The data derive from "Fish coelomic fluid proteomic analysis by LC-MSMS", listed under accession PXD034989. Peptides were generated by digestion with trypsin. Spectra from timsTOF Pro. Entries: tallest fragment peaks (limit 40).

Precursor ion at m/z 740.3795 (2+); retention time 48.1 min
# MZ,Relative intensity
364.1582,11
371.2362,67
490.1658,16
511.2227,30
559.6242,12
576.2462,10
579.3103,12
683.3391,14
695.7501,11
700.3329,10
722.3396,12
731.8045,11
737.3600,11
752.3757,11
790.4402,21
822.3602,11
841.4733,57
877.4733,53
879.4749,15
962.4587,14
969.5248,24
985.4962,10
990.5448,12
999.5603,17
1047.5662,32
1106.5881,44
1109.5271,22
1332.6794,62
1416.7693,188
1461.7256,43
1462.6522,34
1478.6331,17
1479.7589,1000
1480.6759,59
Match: FPEHQLLEDPVR (confidence 99%)
Modifications: none
Molecular formula: C67H102N18O20
Calculated mass: 1478.7518 Da
Ion assignments: y(3) (371.24) | y(11) (1332.68) | y(7) (841.47) | y(9) (1106.59) | b(4) (511.22) | y(8) (969.52) | b(9) (1109.53) | b(6) (752.38)